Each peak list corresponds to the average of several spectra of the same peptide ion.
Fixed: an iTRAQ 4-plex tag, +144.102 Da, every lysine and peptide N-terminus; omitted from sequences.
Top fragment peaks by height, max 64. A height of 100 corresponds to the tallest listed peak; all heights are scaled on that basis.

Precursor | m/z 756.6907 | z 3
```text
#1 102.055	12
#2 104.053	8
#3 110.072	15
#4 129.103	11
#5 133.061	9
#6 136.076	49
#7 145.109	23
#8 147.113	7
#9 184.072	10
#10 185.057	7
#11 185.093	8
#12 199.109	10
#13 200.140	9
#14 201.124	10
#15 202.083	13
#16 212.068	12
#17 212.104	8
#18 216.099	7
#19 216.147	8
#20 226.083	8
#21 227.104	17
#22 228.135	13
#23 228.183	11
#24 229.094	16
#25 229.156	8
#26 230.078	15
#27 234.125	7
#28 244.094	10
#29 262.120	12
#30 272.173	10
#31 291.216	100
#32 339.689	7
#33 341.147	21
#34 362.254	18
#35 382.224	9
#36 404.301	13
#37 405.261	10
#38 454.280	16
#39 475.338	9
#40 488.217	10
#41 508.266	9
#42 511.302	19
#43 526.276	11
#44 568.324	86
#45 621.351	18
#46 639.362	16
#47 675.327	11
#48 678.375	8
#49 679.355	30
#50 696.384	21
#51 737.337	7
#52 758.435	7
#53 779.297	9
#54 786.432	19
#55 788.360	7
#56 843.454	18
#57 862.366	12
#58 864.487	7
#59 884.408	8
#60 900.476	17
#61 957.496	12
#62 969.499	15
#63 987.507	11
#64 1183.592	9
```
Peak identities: 291.22: y1, 454.28: y2, 511.30: y3, 568.32: y4, 696.38: y5, 843.45: y6, 957.50: y7, 1183.59: y9, 216.15: b1, 737.34: b6, 884.41: b7, 679.36: y5-NH3, 382.22: b3-H3PO4, 526.28: b5-H3PO4, 639.36: b6-H3PO4, 786.43: b7-H3PO4, 900.48: b8-H3PO4, 987.51: b9-H3PO4, 184.07: internal NS-H2O, 185.09: internal SP, 199.11: internal PE-CO, 201.12: internal SL, 202.08: internal NS, 216.10: internal EN-CO, 226.08: internal EN-H2O, 227.10: internal PE, 234.13: internal FN-CO, 244.09: internal EN, 262.12: internal FN, 341.15: internal PEN, 488.22: internal PENF, 102.06: Imm-E, 136.08: Imm-Y, 145.11: whole tag
Potential peptides:
#1 APS[Phospho]GSLFNSPENFQGGYK, probability 0.50
#2 APSGS[Phospho]LFNSPENFQGGYK, probability 0.45
The site of the modification is ambiguous.

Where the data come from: Taxon: Plasmodium falciparum. Fragment ions were generated by HCD.